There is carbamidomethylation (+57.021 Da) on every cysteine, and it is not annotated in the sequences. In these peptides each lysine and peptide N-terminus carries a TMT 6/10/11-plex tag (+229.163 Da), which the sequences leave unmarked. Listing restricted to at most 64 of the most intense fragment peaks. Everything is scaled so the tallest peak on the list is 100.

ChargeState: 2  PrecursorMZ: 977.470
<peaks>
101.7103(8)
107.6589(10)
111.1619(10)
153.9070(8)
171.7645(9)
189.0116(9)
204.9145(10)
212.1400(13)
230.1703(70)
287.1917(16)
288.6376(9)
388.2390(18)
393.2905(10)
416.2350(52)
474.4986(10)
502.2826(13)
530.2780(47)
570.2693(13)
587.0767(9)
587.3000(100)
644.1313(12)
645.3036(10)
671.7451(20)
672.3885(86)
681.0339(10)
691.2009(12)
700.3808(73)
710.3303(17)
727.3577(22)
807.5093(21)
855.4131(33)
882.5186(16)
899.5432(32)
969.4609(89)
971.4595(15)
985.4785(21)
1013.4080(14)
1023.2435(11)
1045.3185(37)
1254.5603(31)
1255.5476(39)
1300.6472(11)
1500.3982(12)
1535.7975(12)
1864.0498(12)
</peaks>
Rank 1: GENGLP(+15.99)GDNGAP(+15.99)GPMGPR - 20% or GENGLP(+15.99)GDNGAPGPM(+15.99)GPR - 15%
The doubt is over which residue is modified.
Precursor neutral mass: 1952.925 Da
Annotation for the leading candidate: [(587.3000, "b4"), (969.4609, "y10"), (672.3885, "a5"), (700.3808, "b5"), (230.1703, "whole tag"), (416.2350, "b2"), (530.2780, "b3"), (855.4131, "y9"), (1254.5603, "y13"), (727.3577, "y7"), (985.4785, "b8"), (388.2390, "a2"), (710.3303, "y7-NH3"), (287.1917, "b1"), (502.2826, "a3"), (570.2693, "b4-NH3")]

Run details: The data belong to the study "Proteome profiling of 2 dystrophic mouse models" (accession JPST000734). The sample material stems from Mus musculus. Recorded for this sample: strain: C57BL/6 background; material: tibialis anterior muscle; health: mixed: healthy and Duchenne muscular dystrophy models; time: 80 weeks of age; multiplexed genotypes: wild type, mdx, mdx52 (3 mice each); fraction: IEF fraction 32. Proteolytic enzyme: trypsin. Fragment spectra were generated by HCD and measured on Q Exactive.